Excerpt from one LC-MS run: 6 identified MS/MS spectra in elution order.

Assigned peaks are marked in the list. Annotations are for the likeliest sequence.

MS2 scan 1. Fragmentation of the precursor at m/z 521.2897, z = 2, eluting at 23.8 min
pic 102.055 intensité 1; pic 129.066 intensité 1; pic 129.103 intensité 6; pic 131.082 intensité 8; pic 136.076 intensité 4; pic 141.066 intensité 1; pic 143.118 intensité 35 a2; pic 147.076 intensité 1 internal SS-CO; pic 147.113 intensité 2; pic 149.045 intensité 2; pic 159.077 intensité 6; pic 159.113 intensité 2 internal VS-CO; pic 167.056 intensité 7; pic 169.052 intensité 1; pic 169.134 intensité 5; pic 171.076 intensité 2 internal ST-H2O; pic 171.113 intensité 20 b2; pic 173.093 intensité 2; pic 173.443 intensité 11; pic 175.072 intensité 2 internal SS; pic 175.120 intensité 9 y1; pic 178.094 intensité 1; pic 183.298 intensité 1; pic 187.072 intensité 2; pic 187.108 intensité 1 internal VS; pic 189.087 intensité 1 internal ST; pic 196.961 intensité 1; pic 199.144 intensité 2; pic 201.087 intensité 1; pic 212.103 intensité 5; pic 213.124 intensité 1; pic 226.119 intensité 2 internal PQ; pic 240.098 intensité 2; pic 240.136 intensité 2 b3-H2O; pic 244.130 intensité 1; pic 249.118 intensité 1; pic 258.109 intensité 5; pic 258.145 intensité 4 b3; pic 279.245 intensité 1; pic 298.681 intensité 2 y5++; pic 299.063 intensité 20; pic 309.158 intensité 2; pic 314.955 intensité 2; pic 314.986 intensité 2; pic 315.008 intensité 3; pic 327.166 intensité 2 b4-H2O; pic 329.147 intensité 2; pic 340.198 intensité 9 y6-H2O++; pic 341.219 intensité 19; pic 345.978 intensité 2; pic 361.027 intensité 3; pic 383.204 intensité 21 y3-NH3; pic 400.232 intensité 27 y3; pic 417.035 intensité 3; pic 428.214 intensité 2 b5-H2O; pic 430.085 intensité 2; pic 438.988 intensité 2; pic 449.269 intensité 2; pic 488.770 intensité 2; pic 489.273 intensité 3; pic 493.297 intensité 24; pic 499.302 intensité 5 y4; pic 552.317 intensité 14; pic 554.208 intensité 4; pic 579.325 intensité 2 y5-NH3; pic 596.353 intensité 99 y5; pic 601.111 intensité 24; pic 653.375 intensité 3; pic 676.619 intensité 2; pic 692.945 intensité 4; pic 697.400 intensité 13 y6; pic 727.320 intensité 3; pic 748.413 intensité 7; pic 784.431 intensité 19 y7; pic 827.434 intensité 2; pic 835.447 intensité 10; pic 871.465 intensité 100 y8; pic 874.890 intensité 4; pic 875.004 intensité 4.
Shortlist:
#1 AVSSTPVPQR (prob. 0.99)
Bond coverage: 7 of 9 | Protein's organism: Homo sapiens

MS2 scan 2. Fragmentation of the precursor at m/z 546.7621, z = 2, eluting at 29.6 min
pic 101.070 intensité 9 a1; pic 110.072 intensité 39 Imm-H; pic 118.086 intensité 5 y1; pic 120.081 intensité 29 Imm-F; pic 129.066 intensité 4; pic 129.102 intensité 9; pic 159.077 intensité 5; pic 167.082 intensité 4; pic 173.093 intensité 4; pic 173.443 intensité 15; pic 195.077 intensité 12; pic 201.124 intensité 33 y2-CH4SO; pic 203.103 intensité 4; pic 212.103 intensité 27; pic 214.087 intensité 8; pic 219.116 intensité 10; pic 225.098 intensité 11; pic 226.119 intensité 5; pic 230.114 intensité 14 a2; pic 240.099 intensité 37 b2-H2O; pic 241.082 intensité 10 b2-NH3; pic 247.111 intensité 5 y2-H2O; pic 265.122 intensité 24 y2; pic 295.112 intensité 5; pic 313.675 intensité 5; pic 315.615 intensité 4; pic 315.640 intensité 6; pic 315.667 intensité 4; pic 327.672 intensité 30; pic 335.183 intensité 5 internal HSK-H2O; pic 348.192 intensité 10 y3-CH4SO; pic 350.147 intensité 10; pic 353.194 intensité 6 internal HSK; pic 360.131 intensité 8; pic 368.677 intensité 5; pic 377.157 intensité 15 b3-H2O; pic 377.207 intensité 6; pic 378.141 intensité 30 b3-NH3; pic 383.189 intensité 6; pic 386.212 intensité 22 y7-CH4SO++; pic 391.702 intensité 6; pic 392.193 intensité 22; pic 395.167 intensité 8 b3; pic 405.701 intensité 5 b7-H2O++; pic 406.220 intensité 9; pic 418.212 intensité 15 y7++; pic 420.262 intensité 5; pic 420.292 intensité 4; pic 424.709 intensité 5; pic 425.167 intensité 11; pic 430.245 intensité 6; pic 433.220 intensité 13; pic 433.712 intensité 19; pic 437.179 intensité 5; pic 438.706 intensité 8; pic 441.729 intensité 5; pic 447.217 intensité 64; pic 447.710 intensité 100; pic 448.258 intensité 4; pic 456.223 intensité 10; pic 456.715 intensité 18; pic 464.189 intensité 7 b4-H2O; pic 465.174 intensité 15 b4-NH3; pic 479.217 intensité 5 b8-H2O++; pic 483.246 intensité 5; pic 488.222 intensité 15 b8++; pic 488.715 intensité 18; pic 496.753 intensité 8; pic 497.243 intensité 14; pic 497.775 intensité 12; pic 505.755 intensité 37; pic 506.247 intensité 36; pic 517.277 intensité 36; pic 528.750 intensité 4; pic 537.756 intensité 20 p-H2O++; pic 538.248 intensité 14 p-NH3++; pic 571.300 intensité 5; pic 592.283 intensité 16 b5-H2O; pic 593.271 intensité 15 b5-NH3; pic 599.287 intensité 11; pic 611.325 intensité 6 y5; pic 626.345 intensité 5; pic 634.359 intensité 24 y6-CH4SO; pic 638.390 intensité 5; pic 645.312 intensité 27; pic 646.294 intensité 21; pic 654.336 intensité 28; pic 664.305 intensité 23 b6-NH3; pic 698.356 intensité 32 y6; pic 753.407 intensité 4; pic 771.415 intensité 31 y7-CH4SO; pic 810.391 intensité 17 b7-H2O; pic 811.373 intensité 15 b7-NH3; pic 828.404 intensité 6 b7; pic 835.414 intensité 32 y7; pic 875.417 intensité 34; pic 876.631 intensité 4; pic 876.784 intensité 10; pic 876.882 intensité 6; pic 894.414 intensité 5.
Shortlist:
#1 QEHSKAFM(ox)V (prob. 0.99)
Bond coverage: 5 of 8 | Protein's organism: Homo sapiens

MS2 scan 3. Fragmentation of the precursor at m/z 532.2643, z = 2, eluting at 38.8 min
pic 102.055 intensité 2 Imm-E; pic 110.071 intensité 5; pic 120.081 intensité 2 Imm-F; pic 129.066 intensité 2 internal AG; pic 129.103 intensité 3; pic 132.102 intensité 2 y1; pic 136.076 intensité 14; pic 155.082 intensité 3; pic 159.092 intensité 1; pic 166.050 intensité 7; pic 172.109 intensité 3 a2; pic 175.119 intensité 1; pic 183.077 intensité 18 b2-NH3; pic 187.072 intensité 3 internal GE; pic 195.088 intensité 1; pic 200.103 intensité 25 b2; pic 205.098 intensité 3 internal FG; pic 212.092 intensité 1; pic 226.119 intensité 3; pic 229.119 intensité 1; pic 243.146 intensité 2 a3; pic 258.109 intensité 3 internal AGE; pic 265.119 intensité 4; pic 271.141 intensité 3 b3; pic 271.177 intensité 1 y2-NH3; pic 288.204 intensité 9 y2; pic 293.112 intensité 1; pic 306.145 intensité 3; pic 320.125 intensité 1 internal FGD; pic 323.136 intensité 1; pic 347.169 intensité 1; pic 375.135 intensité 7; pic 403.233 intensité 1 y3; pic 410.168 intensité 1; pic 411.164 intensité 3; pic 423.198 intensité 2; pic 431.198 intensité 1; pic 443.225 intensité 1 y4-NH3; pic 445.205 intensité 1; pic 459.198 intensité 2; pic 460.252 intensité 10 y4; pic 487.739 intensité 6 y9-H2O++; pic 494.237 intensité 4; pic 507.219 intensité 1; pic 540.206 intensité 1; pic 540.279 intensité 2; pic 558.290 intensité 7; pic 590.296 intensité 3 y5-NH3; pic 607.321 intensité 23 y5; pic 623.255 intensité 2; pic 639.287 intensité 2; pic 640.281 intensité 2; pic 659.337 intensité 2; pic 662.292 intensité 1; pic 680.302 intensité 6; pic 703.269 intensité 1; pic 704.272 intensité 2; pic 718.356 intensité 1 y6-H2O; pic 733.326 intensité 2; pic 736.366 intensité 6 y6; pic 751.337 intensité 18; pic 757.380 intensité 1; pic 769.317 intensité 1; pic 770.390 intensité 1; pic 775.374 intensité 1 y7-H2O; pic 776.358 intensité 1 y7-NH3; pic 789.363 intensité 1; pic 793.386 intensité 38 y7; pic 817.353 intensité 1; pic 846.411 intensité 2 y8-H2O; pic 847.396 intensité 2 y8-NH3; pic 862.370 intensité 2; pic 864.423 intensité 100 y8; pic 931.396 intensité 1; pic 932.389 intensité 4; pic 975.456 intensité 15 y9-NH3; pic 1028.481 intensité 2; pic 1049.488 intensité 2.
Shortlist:
#1 AQAGEFGDRL (prob. 0.99)
Bond coverage: 8 of 9 | Protein's organism: Homo sapiens

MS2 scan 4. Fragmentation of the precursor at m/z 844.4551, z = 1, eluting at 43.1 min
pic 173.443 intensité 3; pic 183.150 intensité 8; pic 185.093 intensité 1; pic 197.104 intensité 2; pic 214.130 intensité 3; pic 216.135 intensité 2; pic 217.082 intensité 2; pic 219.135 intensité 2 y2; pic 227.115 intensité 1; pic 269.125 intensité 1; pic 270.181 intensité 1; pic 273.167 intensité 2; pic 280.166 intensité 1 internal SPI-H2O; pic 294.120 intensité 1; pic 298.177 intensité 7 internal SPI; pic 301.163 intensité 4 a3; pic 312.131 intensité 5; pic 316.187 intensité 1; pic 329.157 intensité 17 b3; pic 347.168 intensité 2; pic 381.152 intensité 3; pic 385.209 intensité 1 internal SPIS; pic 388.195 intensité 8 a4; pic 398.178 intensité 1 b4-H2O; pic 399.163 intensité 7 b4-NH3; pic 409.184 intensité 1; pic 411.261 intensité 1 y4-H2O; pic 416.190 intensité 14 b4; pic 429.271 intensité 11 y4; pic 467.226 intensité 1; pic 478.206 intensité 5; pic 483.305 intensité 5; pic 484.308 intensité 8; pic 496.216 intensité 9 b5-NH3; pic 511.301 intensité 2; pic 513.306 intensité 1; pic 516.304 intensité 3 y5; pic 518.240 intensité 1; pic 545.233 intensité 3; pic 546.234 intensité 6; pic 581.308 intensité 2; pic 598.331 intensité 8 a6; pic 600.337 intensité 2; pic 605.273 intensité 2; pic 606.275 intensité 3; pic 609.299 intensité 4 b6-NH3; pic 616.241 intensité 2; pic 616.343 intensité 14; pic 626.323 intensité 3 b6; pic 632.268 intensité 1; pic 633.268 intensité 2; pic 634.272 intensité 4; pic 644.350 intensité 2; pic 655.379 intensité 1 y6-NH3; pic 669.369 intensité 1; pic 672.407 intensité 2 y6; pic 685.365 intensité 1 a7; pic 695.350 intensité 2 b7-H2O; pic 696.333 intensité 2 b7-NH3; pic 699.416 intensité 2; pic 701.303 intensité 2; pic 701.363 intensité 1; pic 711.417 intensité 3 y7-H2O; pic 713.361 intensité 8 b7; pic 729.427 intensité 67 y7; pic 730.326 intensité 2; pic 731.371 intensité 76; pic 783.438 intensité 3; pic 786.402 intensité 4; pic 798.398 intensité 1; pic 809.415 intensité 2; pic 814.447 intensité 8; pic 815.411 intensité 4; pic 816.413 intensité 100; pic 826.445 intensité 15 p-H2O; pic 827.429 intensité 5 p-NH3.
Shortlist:
#1 DGRSPISI (prob. 0.99)
Bond coverage: 6 of 7 | Protein's organism: Homo sapiens

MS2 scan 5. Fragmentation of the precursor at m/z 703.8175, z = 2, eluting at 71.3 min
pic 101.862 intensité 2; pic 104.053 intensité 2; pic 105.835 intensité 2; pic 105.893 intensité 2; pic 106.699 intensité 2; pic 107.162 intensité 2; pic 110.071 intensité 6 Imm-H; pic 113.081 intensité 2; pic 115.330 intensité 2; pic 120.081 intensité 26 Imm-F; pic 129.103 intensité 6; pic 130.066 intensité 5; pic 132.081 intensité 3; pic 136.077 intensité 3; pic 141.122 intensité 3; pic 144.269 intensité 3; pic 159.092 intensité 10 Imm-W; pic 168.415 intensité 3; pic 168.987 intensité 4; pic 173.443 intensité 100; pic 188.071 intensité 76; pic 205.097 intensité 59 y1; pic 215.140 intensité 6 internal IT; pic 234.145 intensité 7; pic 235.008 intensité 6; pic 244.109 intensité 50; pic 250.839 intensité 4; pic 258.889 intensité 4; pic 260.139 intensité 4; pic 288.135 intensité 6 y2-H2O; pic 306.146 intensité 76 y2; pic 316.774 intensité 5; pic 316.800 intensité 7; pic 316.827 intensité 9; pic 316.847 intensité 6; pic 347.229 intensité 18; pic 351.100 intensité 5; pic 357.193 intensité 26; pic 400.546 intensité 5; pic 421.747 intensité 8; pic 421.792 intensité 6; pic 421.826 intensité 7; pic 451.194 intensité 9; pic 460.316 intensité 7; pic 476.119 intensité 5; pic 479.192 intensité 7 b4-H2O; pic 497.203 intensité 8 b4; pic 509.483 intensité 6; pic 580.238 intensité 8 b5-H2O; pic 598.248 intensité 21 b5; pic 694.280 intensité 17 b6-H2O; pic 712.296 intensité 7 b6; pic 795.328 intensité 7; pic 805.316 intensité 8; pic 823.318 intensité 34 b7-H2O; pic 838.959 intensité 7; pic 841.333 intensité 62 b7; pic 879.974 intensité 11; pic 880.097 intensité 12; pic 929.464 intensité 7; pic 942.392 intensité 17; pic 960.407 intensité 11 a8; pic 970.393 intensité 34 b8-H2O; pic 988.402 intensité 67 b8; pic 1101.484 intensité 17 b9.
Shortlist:
#1 EETHTNEFITW (prob. 0.99)
Bond coverage: 7 of 10 | Protein's organism: Homo sapiens

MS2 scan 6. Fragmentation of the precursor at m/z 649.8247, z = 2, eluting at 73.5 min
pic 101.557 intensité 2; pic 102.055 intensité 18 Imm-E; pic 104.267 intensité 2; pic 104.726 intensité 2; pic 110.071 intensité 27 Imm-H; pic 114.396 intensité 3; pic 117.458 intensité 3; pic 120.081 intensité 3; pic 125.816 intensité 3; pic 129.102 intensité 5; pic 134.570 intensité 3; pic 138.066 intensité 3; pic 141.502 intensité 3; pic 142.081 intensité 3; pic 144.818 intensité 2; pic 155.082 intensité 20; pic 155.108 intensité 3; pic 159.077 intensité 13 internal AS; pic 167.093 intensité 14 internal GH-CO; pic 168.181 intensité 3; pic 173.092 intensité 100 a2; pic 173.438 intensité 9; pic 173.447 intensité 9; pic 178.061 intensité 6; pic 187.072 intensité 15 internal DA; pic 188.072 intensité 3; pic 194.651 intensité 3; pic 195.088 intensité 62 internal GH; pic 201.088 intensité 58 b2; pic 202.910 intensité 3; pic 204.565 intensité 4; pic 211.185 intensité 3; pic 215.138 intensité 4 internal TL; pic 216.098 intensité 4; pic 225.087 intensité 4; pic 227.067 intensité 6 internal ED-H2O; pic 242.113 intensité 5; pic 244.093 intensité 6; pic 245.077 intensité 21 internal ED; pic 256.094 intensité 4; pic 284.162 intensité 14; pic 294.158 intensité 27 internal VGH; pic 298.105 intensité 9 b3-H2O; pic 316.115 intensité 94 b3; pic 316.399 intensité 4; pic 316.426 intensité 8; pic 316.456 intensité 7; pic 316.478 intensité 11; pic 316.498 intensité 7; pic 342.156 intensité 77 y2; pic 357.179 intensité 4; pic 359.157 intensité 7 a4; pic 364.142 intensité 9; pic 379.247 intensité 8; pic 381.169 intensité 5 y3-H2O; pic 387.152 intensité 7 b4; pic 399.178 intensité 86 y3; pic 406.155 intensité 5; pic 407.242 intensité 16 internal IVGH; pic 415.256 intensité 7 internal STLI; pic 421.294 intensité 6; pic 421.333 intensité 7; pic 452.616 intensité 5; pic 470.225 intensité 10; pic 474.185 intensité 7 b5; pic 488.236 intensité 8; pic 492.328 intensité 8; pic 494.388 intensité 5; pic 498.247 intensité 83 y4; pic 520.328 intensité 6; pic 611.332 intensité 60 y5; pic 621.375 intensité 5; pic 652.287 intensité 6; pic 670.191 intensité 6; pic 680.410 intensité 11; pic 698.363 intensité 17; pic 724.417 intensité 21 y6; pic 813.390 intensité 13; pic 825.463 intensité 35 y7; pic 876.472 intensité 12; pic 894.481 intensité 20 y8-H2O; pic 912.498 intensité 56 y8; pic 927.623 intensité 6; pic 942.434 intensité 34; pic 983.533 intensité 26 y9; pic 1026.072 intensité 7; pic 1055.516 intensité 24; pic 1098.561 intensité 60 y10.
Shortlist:
#1 AEDASTLIVGHW (prob. 0.99)
Bond coverage: 9 of 11 | Protein's organism: Homo sapiens

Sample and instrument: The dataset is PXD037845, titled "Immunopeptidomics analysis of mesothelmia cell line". The sample was prepared from Homo sapiens. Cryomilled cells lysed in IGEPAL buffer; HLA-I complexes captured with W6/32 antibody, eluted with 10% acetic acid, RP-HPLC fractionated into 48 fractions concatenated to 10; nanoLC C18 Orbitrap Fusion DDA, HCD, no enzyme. The peptides were not produced by a protease digestion step. Acquisition instrument: Orbitrap Fusion.